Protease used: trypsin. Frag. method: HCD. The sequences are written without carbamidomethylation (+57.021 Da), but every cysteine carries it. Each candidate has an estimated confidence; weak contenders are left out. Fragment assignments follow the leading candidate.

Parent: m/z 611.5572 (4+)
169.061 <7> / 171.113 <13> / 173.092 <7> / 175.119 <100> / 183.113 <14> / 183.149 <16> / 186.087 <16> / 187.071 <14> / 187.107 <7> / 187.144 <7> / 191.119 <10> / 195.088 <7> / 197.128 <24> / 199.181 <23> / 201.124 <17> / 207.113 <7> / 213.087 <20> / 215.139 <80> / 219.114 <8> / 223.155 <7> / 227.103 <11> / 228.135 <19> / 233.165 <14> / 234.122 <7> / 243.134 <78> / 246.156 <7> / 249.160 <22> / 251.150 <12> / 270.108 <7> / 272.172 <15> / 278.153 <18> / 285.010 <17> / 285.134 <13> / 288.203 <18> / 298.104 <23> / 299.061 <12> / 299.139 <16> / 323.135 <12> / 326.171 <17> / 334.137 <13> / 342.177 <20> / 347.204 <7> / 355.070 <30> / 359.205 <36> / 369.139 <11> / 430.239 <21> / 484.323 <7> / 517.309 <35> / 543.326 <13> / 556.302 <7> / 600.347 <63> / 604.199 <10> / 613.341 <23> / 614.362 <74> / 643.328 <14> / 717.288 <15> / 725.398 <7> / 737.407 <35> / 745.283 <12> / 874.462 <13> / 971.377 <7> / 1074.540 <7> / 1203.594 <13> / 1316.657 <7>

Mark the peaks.
| m/z | ion |
|---|---|
| 175.119 | y1+ |
| 186.087 | GGA internal |
| 207.113 | y4-NH3++ |
| 215.139 | a2+ |
| 228.135 | LGG internal |
| 243.134 | b2+ |
| 342.177 | y3-NH3+ |
| 359.205 | y3+ |
| 430.239 | y4+ |
| 543.326 | y5+ |
| 600.347 | y6+ |
| 737.407 | y7+ |
| 874.462 | y8+ |
| 1074.540 | y10+ |
| 1203.594 | y11+ |
| 1316.657 | y12+ |

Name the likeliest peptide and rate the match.
LELLGGAM(+15.99)YYLEAEHHGIAPSR, probability 0.99

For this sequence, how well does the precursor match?
Error in ppm: -0.2 (calculated m/z 611.5573).